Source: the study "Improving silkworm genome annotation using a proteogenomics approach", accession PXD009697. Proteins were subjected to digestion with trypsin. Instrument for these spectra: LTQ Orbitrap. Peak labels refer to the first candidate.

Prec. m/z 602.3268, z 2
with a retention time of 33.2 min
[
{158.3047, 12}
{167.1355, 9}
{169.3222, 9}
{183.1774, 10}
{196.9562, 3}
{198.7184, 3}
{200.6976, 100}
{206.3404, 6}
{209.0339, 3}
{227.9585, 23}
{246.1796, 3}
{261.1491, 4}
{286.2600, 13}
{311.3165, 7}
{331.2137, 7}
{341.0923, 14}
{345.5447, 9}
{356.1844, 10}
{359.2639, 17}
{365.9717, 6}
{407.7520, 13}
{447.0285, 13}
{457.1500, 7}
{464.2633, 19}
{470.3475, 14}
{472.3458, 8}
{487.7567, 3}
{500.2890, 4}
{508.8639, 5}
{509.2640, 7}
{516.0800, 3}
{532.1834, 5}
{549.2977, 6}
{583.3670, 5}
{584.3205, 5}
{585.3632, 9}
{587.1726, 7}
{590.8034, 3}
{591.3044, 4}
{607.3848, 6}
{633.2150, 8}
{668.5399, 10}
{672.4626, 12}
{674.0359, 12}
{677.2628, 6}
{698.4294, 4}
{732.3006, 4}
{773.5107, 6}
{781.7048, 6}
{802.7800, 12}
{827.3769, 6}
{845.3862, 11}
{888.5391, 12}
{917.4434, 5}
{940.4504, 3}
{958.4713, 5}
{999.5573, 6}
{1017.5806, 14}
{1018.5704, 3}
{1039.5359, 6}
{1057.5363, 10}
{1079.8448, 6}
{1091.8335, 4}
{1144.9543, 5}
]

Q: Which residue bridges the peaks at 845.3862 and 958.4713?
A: For a gap of 113.0851, the match is leucine or isoleucine (L/I), with residue mass 113.0841.

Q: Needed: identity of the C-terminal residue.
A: That is lysine (K).

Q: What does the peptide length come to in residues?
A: Peptide length = 11 residues.

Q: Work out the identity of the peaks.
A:
mz,ion
246.18,y2 +VK
359.26,y3 +L
472.35,y4 +I
672.46,y6 +SL
773.51,y7 +T
888.54,y8 +D
1017.58,y9 +E
532.18,b5
732.30,b7 +SL
845.39,b8 +I
958.47,b9 +L
1057.54,b10 +V
999.56,y9-H2O
500.29,y9-H2O(2+)
827.38,b8-H2O
940.45,b9-H2O
1039.54,b10-H2O

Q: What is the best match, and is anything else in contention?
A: GQ(deam)EDTSLILVK [firm]

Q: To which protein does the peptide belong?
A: Vitellogenin domain-containing protein (101743290, A0A8R2M810), residues 182 to 192.